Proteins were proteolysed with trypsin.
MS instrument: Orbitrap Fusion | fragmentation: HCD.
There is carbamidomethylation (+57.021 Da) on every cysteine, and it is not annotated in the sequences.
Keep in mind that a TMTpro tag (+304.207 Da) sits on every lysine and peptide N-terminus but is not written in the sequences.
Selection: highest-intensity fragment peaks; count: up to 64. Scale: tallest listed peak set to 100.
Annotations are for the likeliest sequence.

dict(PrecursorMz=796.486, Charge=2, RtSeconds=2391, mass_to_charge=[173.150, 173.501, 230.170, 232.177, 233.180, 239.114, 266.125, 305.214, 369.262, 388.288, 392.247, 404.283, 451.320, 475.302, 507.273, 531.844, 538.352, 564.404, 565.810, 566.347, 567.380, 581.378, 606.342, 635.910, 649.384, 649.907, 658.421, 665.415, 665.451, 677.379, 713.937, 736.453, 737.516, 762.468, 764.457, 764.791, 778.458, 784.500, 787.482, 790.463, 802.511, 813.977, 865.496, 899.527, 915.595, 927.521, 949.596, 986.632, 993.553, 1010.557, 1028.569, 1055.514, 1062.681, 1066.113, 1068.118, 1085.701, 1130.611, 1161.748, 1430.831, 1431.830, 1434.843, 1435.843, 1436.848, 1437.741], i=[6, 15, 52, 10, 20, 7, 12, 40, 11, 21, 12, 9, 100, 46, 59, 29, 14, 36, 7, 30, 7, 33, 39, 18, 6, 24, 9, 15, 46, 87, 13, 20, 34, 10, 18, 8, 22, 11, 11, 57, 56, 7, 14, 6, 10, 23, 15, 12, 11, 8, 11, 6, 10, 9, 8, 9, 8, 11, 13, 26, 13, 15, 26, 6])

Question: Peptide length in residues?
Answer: Number of residues: 9.

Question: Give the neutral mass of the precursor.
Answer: Multiplying (m/z − 1.00728) by 2 gives a neutral mass of 1590.957 Da.

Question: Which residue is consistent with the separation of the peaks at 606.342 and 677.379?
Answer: Taking the difference yields 71.037, in agreement with alanine (A), residue mass 71.037.

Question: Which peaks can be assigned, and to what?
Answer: {"y1": 451.320, "b4": 677.379, "b2": 507.273, "b5": 790.463, "y4": 802.511, "y3": 665.451, "tag ion": 305.214, "b3": 606.342, "y2": 564.404, "b6": 927.521, "y6": 986.632, "b1": 392.247, "b7": 1028.569, "y4-H2O": 784.500, "precursor-H2O++": 787.482, "y5": 915.595, "a5": 762.468, "y7": 1085.701, "b7-H2O": 1010.557, "HT internal": 239.114, "a6": 899.527, "a4": 649.384}

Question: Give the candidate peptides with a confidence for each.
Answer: SDVAIHTLK
Match probability: 99%

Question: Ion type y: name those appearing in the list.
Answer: y1, y2, y3, y4, y5, y6 and y7.